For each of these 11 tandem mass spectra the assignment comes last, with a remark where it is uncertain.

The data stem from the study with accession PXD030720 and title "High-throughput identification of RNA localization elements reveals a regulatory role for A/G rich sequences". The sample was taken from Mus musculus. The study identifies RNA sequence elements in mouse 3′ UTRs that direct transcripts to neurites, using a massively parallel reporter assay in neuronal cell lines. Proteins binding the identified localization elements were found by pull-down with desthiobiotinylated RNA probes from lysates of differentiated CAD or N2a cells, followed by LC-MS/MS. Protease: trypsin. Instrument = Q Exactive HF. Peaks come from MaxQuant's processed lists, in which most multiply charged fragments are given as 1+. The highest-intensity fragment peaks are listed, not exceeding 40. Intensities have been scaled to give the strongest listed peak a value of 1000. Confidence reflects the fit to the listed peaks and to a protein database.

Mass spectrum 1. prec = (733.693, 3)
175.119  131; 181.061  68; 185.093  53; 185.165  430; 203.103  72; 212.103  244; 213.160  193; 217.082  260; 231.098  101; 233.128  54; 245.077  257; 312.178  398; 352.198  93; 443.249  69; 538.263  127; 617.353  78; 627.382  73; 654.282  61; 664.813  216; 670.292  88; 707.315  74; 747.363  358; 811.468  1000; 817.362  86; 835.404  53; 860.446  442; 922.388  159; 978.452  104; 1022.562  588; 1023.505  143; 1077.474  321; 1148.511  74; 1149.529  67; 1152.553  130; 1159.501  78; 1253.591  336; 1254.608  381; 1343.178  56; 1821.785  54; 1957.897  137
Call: TLHADPGDDPGTPNPSPEIIR (prob. 0.90)
PTMs: none
Chemical formula: C94H147N27O34
Backbone bonds with an ion: 7 of 20
Protein: GEM-interacting protein (Gmip, Q6PGG2)
Location: 648-668
Taxon: Mus musculus
Residues whose order the peaks leave open: T1-H3, A4-D5, P6-D9, P10-T12, P13-N14, P15-S16, P17-I20
Assignments: 175.119 y1, 352.198 b3, 538.263 b5, 627.382 y5, 811.468 y7, 922.388 b9, 1022.562 y9, 1159.501 b12-H2O

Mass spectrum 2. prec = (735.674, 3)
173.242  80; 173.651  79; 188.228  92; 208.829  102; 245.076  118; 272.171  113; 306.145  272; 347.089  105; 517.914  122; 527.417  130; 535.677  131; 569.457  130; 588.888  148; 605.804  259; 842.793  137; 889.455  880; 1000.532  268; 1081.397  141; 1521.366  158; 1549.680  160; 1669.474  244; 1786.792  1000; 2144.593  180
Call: AAYLNMSEDPSHPSMALNTR (prob. 0.60); alternatively something else (prob. 0.40)
Assignments: 245.076 internal ED, 306.145 b3, 605.804 y11++, 889.455 y8, 1786.792 y16

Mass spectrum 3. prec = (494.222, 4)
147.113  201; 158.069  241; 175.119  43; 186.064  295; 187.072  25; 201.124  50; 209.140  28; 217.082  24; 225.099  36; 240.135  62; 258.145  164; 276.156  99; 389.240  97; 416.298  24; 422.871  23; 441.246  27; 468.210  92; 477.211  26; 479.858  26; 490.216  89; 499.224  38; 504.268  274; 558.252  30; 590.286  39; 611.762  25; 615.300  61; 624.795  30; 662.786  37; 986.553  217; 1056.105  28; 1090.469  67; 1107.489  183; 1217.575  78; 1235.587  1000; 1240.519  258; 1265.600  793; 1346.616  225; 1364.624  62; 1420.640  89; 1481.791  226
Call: KQGEDNSHTQDTEDLEK (prob. 0.90)
PTMs: none
Chemical formula: C78H124N24O36
Backbone bonds with an ion: 7 of 16
Protein: Protein LYRIC (Mtdh, Q80WJ7)
Location: 448-464
Taxon: Mus musculus
Residues whose order the peaks leave open: K1-D5, N6-T9, Q10-D11, T12-E13
Assignments: 147.113 y1, 240.135 b2-NH3, 258.145 y2-H2O, 276.156 y2, 389.240 y3, 490.216 b9-H2O++, 499.224 b9++, 504.268 y4, 558.252 b5, 611.762 b11-H2O++, 615.300 y5-H2O, 1107.489 b10-H2O, 1240.519 b11

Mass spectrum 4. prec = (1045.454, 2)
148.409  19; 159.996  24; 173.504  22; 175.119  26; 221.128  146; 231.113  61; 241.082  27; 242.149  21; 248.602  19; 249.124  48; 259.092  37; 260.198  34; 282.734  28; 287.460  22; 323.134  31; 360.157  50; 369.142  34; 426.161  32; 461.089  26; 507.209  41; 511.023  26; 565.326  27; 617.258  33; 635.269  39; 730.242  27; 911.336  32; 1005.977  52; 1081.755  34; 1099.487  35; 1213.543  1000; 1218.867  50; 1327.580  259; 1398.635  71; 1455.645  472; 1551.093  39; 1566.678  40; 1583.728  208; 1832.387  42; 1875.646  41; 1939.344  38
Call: TFEEC[+57.0215]LEFIHHNEDNR (prob. 0.60); alternatively something else (prob. 0.40)
Assignments: 175.119 y1, 221.128 a2, 231.113 b2-H2O, 249.124 b2, 360.157 b3-H2O, 507.209 b4, 1566.678 y12-NH3, 1583.728 y12

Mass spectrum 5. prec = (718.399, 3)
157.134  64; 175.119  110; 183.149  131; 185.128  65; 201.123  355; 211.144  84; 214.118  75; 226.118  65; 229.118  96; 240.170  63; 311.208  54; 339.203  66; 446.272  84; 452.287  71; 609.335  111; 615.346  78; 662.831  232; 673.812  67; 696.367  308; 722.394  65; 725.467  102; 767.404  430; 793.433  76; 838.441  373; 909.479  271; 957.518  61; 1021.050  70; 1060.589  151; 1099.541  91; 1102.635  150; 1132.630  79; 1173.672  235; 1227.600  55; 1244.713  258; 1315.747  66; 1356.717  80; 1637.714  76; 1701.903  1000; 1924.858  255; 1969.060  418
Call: LAGPIPARPSAAAAAAASYSALR (prob. 0.99)
PTMs: none
Chemical formula: C95H157N29O28
Backbone bonds with an ion: 12 of 22
Protein: G-rich sequence factor 1 (Grsf1, Q8C5Q4)
Location: 76-98
Taxon: Mus musculus
Residues whose order the peaks leave open: L1-A2, G3-P4, P6-A12, S20-L22
Assignments: 157.134 a2, 175.119 y1, 183.149 internal PI-CO, 185.128 b2, 211.144 internal PI, 214.118 internal AAA, 226.118 internal AGP, 311.208 a4, 339.203 b4, 446.272 y4, 452.287 b5, 609.335 y5, 696.367 y6, 767.404 y7, 838.441 y8, 909.479 y9, 1102.635 b12, 1173.672 b13, 1244.713 b14, 1315.747 b15, 1701.903 y18, 1969.060 y21

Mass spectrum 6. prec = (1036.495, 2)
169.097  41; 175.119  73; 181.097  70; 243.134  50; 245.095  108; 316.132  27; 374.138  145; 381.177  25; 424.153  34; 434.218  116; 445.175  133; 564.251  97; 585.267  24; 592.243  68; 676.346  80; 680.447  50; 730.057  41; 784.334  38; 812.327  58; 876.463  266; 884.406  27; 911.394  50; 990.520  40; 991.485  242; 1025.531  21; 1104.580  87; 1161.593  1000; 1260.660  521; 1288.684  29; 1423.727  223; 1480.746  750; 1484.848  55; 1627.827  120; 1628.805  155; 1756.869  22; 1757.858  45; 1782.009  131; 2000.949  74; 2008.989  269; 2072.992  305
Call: APM[+15.9949]EFGYVGIDSILEQMR (prob. 0.99)
PTMs: oxidation on M3
Chemical formula: C91H142N22O29S2
Backbone bonds with an ion: 14 of 17
Protein: Septin-9 (Septin9, Q80UG5)
Location: 270-287
Taxon: Mus musculus
Residues whose order the peaks leave open: S12-I13, L14-E15, Q16-M17
Assignments: 169.097 b2, 175.119 y1, 243.134 internal LE, 245.095 internal PM[+15.9949], 316.132 b3, 374.138 internal PM[+15.9949]E, 381.177 b4-CH4SO, 424.153 internal M[+15.9949]EF, 434.218 y3, 445.175 b4, 564.251 a5, 585.267 b6-CH4SO, 592.243 b5, 676.346 y5, 784.334 a7, 812.327 b7, 876.463 y7, 911.394 b8, 991.485 y8, 1104.580 y9, 1161.593 y10, 1260.660 y11, 1423.727 y12, 1480.746 y13, 1627.827 y14, 1756.869 y15, 1757.858 y15 isotope, 2000.949 y17

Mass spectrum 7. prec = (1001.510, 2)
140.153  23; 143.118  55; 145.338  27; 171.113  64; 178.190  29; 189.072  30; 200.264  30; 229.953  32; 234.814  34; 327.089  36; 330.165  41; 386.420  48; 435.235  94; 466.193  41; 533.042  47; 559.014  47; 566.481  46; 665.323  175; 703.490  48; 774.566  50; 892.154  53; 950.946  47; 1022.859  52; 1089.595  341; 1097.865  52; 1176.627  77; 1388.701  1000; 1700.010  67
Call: AVLESNPDSPITITEPYR (prob. 0.90)
PTMs: none
Chemical formula: C88H140N22O31
Backbone bonds with an ion: 6 of 17
Protein: Gem-associated protein 5 (Gemin5, B7ZN04)
Location: 616-633
Taxon: Mus musculus
Residues whose order the peaks leave open: A1-V2, L3-N6, P7-D8, P10-I13, T14-E15, P16-R18
Assignments: 143.118 a2, 171.113 b2, 330.165 internal LES, 435.235 y3, 665.323 y5, 1089.595 y9, 1176.627 y10, 1388.701 y12

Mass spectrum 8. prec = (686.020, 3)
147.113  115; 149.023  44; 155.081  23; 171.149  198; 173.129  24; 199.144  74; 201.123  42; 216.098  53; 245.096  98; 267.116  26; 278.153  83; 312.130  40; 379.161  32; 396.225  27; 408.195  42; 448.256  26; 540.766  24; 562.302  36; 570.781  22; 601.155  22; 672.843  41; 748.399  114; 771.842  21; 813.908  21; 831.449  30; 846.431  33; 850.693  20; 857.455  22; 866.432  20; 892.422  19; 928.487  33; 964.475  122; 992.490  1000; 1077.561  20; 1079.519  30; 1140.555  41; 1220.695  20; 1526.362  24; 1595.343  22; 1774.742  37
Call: VVSQYSSLLSPM[+15.9949]SVNAVMK (prob. 0.90)
PTMs: oxidation on M12
Chemical formula: C89H150N22O29S2
Backbone bonds with an ion: 8 of 18
Protein: T-complex protein 1 subunit delta (Cct4, P80315)
Location: 175-193
Taxon: Mus musculus
Residues whose order the peaks leave open: S3-L9, P11-M12, S13-V14, A16-V17
Assignments: 147.113 y1, 171.149 a2, 173.129 internal SL-CO, 199.144 b2, 201.123 internal SL, 216.098 internal SQ, 245.096 internal PM[+15.9949], 278.153 y2, 379.161 internal SQY, 396.225 b4-H2O, 448.256 y4, 562.302 y5, 748.399 y7, 846.431 b8-H2O, 928.487 y9-CH4SO, 992.490 y9, 1079.519 y10

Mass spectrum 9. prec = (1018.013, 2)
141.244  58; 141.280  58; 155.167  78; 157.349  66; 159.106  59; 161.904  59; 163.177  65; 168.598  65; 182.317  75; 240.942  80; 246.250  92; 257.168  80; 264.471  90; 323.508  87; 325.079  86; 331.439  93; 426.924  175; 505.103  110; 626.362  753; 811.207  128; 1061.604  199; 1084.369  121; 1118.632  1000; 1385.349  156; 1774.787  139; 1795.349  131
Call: AASGGSSGENVGPPAAVPGPLSR (prob. 0.60); alternatively something else (prob. 0.40)
Assignments: 626.362 y6, 1061.604 y11, 1118.632 y12

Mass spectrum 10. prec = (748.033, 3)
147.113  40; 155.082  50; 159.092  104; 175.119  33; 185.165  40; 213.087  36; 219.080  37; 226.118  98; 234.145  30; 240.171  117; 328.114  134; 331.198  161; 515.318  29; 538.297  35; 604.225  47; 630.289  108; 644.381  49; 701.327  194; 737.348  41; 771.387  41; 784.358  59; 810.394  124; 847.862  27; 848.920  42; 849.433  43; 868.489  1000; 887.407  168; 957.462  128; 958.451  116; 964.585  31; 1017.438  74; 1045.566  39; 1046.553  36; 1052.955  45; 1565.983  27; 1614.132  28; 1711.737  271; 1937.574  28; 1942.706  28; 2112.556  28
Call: VGETEAALPDDFEPQGALAPSK (prob. 0.90)
PTMs: none
Chemical formula: C98H152N24O36
Backbone bonds with an ion: 6 of 21
Protein: DNA-directed RNA polymerase I subunit RPA34 (Polr1g, Q76KJ5)
Location: 370-391
Taxon: Mus musculus
Residues whose order the peaks leave open: V1-L8, P9-E13, P14-A17, L18-A19
Assignments: 147.113 y1, 234.145 y2, 328.114 internal PDD, 331.198 y3, 515.318 y5, 538.297 internal PQGALA, 604.225 internal PDDFE, 771.387 b8, 868.489 y9

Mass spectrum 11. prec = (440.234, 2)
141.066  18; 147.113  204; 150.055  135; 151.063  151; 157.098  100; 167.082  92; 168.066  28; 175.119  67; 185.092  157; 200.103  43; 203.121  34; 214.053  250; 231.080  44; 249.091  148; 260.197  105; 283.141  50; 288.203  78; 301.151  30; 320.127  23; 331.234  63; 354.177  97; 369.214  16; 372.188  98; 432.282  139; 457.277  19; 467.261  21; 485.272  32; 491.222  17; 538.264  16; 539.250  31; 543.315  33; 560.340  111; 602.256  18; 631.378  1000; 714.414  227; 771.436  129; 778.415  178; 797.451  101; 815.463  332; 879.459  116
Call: TM[+15.9949]AQTAIK (prob. 0.99)
PTMs: oxidation on M2
Chemical formula: C36H66N10O13S
Backbone bonds with an ion: 7 of 7
Protein: CUGBP Elav-like family member 1 (Celf1, P28659)
Location: 159-166
Taxon: Mus musculus
Residues whose order the peaks leave open: none
Assignments: 147.113 y1, 185.092 b2-CH4SO, 200.103 internal AQ, 231.080 b2-H2O, 249.091 b2, 260.197 y2, 283.141 internal AQT-H2O, 301.151 internal AQT, 320.127 b3, 331.234 y3, 372.188 internal AQTA, 432.282 y4, 543.315 y5-NH3, 560.340 y5, 602.256 b6-H2O, 631.378 y6, 714.414 y7-CH4SO, 778.415 y7, 879.459 precursor